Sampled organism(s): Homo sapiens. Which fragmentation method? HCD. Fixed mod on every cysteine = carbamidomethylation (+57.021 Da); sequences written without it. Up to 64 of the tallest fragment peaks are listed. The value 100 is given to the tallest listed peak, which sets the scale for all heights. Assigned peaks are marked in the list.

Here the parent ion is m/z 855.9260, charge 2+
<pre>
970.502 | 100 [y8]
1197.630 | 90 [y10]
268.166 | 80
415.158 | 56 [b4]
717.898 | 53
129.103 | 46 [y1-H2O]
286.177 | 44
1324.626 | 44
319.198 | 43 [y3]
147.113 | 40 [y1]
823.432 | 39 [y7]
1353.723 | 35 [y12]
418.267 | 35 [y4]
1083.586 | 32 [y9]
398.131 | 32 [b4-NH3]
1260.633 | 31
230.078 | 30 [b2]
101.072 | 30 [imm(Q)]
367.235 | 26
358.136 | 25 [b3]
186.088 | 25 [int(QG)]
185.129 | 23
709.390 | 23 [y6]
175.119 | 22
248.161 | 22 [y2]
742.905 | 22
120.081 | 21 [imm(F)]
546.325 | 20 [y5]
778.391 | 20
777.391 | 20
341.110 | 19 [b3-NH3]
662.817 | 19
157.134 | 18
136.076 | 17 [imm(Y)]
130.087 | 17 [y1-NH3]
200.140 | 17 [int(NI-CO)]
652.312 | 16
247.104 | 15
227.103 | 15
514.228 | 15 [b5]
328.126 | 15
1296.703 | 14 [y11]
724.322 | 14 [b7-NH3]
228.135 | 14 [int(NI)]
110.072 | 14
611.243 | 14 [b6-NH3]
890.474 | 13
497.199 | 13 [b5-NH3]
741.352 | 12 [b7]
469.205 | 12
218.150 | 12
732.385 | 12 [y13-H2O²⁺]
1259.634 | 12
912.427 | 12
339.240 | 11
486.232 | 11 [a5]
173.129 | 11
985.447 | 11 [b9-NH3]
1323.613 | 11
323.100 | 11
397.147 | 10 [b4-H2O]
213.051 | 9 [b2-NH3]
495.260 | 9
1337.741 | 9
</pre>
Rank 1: NN[Deamidated]QGVNIFNYQVATK
How sure: 85%
Lower-ranked matches: N[Deamidated]NQGVNIFNYQVATK (confidence 15%)
Mods: deamidation on N2; Mass error: +0.1 ppm; Explained intensity: 61%; Protein match: Rabankyrin-5 (ANKFY1, Q9P2R3); Residues: 1074-1088; Taxon: Homo sapiens; Order not fixed by the main ion series: N1-N2